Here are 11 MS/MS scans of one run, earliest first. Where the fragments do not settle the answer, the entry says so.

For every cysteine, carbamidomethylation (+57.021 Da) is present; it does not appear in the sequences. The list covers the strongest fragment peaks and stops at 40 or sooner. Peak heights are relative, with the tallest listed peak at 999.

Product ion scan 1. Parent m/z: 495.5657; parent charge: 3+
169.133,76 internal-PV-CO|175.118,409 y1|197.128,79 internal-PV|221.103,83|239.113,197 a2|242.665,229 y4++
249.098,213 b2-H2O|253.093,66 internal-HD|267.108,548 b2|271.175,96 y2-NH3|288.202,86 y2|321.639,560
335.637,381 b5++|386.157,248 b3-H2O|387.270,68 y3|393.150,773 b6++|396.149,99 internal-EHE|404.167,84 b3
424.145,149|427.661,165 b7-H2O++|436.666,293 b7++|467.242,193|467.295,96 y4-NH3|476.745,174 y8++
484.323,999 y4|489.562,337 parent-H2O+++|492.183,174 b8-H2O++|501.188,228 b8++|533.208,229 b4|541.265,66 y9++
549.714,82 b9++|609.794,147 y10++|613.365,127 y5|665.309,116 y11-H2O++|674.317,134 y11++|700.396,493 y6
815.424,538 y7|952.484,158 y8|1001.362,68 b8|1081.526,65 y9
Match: HEHEHDSEPVLR
Confidence: very high
Not ruled out: -
Bond coverage: 11 of 11
Taxon: Nitrososphaera viennensis

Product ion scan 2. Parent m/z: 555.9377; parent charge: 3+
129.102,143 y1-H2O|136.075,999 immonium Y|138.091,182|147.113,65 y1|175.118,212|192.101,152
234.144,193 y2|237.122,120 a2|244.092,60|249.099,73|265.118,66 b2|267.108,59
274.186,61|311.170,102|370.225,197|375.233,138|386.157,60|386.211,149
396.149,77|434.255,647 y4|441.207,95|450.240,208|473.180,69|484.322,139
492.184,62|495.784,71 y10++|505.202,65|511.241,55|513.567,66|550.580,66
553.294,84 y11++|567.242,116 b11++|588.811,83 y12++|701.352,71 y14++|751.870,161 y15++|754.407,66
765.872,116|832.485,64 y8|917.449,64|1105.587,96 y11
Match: YTD[Dehydrated]QADASGNKVTVSK
Confidence: high
Not ruled out: -
Bond coverage: 10 of 15
Taxon: Nitrososphaera viennensis

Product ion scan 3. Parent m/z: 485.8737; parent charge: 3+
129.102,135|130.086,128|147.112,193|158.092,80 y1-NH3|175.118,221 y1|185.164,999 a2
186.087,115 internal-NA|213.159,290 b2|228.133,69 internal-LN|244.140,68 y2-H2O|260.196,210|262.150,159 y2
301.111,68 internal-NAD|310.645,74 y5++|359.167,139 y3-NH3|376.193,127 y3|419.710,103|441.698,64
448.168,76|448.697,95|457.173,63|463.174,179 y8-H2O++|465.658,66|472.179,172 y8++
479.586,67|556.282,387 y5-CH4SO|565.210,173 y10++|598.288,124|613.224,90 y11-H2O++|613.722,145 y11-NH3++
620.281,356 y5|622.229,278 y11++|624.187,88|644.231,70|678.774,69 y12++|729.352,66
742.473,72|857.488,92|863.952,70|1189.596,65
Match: VLNADPSDPM[Oxidation]NSR plus an aluminium ion in place of three protons (+23.958 Da), site not determined
Confidence: moderate
Not ruled out: VLNADPSDP[Oxidation]MNSR + an aluminium ion in place of three protons (+23.958 Da) (site open) (very low)
Taxon: Nitrososphaera viennensis

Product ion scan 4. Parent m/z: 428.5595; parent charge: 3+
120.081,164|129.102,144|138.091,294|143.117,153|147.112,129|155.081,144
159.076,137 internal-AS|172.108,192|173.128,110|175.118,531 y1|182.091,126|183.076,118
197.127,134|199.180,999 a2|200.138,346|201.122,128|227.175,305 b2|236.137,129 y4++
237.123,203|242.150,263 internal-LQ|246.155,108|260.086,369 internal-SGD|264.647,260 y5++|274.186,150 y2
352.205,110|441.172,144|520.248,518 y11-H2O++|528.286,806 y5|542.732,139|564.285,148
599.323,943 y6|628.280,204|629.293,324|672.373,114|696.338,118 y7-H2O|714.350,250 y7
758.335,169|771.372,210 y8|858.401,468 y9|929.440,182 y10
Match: LLQASGDAGS[Dehydrated]QVR
Confidence: high
Not ruled out: -
Bond coverage: 10 of 12
Taxon: Nitrososphaera viennensis

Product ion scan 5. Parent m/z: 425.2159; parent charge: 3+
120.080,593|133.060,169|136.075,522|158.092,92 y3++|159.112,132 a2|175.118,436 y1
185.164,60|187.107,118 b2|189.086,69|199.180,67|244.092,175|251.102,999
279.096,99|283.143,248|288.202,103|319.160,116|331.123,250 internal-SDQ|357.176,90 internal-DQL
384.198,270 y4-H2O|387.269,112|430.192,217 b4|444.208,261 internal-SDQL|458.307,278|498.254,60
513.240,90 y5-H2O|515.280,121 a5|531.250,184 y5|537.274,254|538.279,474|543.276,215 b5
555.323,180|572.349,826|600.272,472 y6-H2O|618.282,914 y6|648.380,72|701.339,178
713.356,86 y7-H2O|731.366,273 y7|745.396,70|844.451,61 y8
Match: VSDQLISEST[Dehydrated]GR
Confidence: low
Not ruled out: VSDQLISES[Dehydrated]TGR (low); VSDQLISE[Dehydrated]STGR (very low)
Taxon: Nitrososphaera viennensis

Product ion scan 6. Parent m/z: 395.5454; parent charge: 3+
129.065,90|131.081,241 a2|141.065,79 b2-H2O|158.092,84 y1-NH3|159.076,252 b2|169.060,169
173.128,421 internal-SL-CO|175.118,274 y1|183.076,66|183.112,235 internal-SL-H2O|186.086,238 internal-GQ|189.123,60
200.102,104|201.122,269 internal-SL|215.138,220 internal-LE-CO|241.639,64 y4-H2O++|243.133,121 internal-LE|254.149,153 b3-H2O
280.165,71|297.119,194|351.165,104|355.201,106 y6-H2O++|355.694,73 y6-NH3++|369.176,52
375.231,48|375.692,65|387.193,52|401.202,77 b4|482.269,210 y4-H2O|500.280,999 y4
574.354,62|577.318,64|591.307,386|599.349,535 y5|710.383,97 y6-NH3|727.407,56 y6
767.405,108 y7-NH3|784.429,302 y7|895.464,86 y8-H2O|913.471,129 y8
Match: ASLEGQVET[Dehydrated]LR
Confidence: low
Not ruled out: ASLEGQVE[Dehydrated]TLR (very low)
Taxon: Nitrososphaera viennensis

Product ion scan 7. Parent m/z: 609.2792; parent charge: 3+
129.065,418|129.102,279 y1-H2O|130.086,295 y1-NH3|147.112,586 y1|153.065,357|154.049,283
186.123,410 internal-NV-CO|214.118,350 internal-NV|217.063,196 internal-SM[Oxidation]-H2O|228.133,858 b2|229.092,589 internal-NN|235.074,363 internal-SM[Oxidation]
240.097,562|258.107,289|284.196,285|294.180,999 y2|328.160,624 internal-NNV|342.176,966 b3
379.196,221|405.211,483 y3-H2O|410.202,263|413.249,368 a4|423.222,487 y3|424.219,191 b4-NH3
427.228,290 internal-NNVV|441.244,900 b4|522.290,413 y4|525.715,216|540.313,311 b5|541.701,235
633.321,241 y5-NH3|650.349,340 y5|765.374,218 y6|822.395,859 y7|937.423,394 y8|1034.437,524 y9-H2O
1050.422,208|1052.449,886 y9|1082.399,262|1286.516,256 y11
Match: INNVVSM[Oxidation]S[Formyl]DGDQVEFK
Confidence: high
Not ruled out: -
Bond coverage: 13 of 15
Taxon: Nitrososphaera viennensis

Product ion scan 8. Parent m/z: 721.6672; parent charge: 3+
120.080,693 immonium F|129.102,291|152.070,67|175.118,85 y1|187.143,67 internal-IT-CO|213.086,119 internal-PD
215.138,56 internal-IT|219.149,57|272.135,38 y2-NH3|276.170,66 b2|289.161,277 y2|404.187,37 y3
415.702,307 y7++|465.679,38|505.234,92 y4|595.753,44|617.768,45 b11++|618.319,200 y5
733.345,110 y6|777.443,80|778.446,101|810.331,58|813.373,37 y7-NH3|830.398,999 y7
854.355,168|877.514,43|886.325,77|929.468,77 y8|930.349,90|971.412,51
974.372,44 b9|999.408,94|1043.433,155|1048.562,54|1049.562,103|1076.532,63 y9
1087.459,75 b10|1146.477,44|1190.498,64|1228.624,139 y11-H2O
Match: FKETGDNTGIFVPDITDNR plus an aluminium ion in place of three protons (+23.958 Da), site not determined
Confidence: high
Not ruled out: -
Taxon: Nitrososphaera viennensis

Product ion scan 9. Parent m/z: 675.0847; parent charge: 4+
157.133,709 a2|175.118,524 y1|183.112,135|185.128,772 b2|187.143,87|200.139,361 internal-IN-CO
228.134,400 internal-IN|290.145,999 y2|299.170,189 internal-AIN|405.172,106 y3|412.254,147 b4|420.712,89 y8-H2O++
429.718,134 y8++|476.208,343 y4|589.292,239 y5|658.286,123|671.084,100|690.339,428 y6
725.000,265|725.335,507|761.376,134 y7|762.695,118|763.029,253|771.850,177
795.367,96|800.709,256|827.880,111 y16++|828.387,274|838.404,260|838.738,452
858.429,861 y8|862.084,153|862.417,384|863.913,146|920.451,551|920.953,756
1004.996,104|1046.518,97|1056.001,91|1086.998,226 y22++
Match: IAINLGSSSTVGATSITLDPATIADDR + a calcium ion in place of two protons (+37.947 Da) (site open)
Confidence: low
Not ruled out: -

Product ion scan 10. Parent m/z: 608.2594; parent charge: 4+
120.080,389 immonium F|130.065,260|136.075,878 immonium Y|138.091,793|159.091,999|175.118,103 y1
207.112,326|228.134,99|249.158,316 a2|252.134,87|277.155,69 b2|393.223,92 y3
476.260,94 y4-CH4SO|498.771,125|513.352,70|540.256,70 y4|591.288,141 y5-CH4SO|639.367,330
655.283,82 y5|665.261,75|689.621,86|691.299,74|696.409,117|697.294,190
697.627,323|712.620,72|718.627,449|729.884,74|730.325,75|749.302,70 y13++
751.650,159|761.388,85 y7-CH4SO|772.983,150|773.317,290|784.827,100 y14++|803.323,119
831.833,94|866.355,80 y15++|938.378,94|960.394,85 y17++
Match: IYSFSTYAFSSTPDGIDM[Oxidation]AFR with a calcium ion in place of two protons (+37.947 Da) (unlocalised)
Confidence: low
Not ruled out: -

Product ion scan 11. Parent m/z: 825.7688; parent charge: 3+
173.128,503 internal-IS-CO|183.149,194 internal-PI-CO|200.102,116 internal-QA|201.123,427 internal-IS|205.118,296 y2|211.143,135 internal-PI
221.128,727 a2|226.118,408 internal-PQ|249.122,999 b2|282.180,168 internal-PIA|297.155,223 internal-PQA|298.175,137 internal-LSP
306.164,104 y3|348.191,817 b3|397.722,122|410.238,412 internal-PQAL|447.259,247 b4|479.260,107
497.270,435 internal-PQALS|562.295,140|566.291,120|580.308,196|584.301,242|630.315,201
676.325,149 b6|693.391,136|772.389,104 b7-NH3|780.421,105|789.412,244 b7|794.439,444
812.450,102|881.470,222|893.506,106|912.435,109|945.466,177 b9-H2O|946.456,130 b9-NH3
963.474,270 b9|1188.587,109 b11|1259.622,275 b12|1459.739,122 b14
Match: TFVVN[Deamidated]NISSPQALSPIAQSTITVS
Confidence: high
Not ruled out: TFVVNN[Deamidated]ISSPQALSPIAQSTITVS (very low)
Bond coverage: 11 of 23
Taxon: Nitrososphaera viennensis

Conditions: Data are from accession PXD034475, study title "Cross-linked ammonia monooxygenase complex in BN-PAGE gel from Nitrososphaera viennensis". Taxon: Nitrososphaera viennensis EN76. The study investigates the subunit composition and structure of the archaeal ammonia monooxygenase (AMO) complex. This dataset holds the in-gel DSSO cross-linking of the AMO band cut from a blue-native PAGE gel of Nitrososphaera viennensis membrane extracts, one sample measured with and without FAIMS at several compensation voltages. Membranes from ultracentrifugation, DDM extraction, BN-PAGE; AMO band cut and cross-linked in-gel with DSSO, trypsin digestion; nano-LC (UltiMate 3000 RSLC) on Q Exactive HF-X, with or without FAIMS at CV -40/-55/-70 V. Sample conditions: strain: EN76; material: membrane protein complex (ammonia monooxygenase band); treatment: DSSO cross-linking; medium: freshwater medium with ammonium chloride and pyruvate, continuous culture; extract: DDM membrane extract, BN-PAGE band 7. Protein cleavage by trypsin. Fragment ions were generated by HCD.